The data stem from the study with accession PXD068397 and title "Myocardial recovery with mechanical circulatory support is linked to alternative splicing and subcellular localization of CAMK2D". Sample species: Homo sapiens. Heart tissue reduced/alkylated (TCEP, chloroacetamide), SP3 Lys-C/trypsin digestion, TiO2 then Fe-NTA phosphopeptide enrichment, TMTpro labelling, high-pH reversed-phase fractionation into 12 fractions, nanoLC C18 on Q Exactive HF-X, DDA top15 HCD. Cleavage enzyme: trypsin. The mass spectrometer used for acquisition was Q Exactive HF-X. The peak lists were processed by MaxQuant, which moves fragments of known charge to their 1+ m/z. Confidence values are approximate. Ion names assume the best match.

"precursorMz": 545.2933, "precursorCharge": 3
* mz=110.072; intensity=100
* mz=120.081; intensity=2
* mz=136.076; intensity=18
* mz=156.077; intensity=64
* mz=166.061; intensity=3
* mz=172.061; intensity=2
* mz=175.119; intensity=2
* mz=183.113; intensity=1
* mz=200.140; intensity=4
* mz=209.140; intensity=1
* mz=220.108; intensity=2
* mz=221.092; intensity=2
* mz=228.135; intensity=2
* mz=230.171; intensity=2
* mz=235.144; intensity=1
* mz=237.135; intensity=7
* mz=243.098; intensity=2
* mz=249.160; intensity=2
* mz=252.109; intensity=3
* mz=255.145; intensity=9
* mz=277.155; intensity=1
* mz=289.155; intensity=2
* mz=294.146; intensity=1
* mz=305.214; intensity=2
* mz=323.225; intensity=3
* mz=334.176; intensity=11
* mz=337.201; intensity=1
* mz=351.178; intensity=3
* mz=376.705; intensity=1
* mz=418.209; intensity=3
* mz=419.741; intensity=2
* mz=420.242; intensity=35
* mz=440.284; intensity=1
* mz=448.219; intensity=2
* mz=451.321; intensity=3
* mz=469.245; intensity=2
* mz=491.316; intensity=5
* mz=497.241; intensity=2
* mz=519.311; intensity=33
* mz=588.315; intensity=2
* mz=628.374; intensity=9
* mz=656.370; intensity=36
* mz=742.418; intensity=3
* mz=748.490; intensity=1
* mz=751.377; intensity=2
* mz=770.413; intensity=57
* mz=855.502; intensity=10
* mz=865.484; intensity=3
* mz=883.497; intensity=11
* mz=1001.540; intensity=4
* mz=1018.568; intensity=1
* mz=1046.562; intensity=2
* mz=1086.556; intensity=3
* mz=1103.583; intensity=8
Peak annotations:
110.072: imm. H
136.076: imm. Y
156.077: y1
200.140: NI-CO internal
221.092: YG internal
228.135: NI internal
237.135: y2-H2O
249.160: IY-CO internal
252.109: HN internal
255.145: y2
277.155: IY internal
305.214: cleaved tag
334.176: IYG internal
351.178: VHN internal
376.705: b4-H2O(2+)
418.209: y3
420.242: b1
448.219: NIYG internal
491.316: a2
497.241: YGLY internal
519.311: b2
588.315: y5
628.374: a3
656.370: b3
742.418: a4
751.377: y6
770.413: b4
855.502: a5
865.484: b5-H2O
883.497: b5
1018.568: a6
1046.562: b6
1086.556: b7-NH3
1103.583: b7
ID: [+304.2071]-DVHNIYGLYVH
Est. probability: 0.99
Not ruled out: none
Modified residues: a TMTpro tag on the N-terminus; Calculated mass: 1632.8585 Da; Precursor error: -0.3 ppm; Matched intensity: 92%; Bonds covered: 10 of 10; Neutral mass: 1632.858 Da; Specificity: one end was not made by the enzyme; Order not shown by the fragments: none